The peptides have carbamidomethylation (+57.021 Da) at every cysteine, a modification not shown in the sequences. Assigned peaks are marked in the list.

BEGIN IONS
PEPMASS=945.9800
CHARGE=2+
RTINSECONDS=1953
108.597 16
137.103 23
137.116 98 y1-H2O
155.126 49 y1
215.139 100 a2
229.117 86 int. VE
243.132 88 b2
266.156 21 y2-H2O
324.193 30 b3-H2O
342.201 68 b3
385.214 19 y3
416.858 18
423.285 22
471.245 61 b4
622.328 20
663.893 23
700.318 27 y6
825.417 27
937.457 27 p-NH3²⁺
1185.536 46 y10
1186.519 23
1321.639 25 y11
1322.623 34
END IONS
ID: EIVEVK(+8.01)EENIEDATEK(+8.01)
Conf.: secure
Mods: a heavy SILAC label on K6 and a heavy SILAC label on K16
Molecular formula: C67[13C]12H131N15[15N]4O33
Calculated monoisotopic mass: 1889.9441 Da
Error: +0.7 ppm
Explained intensity: 78%
Bond coverage: 8 of 15
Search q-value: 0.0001
Protein match: High mobility group nucleosome-binding domain-containing protein 5 (HMGN5, P82970)
Residues: 96-111
Protein's organism: Homo sapiens
Measured neutral mass: 1889.945 Da
Residues whose order the peaks leave open: E1-I2, E7-I10, E11-A13, T14-E15

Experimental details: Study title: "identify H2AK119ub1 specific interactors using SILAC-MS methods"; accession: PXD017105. Sample species: Homo sapiens. The sample: strain: HEK293T; material: nuclear extract pull-down; extract: mononucleosome pull-down, in-gel digest; bait: H2AK119ub1 mononucleosome and unmodified H2A mononucleosome mixed. For digestion, trypsin was used. Fragmentation was carried out by HCD, with Q Exactive as the instrument.